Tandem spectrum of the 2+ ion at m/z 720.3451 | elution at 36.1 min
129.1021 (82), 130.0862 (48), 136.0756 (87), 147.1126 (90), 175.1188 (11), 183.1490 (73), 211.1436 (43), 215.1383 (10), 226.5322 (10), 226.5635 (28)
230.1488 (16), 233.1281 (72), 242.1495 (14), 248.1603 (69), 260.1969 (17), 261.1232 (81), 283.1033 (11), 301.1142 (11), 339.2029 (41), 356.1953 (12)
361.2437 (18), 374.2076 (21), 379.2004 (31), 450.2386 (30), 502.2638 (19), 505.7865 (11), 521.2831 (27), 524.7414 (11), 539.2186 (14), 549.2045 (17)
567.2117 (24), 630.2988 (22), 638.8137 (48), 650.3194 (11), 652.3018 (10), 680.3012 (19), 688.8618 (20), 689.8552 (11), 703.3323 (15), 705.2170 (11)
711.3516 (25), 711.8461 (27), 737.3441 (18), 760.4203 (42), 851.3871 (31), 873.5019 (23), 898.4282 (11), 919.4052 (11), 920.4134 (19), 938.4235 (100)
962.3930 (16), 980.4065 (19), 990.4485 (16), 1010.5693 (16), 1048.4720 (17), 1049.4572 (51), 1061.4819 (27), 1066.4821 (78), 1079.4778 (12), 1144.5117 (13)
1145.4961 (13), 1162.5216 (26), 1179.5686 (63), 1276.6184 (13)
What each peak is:
mz,ion
147.11,y1 +K
248.16,y2 +T
379.20,y3 +M
450.24,y4 +A
521.28,y5 +A
650.32,y6 +E
737.34,y7 +S
851.39,y8 +N
938.42,y9 +S
1066.48,y10 +Q
1179.57,y11 +L
1276.62,y12 +P
638.81,y12++
261.12,b2 +YP
374.21,b3 +L
502.26,b4 +Q
703.33,b6 +SN
919.41,b8 +SE
990.45,b9 +A
1061.48,b10 +A
129.10,y1-H2O
130.09,y1-NH3
230.15,y2-H2O
920.41,y9-H2O
1048.47,y10-H2O
1049.46,y10-NH3
524.74,y10-H2O++
1162.52,y11-NH3
630.30,y12-NH3++
356.20,b3-H2O
233.13,a2
183.15,PL-CO internal
211.14,PL internal
242.15,LQ internal
339.20,PLQ internal
136.08,Y immonium
Sequences that fit:
1. YPLQSNSEAAMTK	confident
Mods: none; Intensity explained: 75%; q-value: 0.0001; Taxon: Fervidobacterium pennivorans; Neutral mass: 1438.676 Da; Residues the ladder does not order: none

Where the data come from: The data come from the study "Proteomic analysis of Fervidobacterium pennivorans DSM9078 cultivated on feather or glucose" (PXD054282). Sample species: Fervidobacterium pennivorans DSM 9078. Conditions of this sample: strain: DSM 9078; genome: CP003260. enzyme=trypsin. Spectra were acquired on Orbitrap Exploris 480.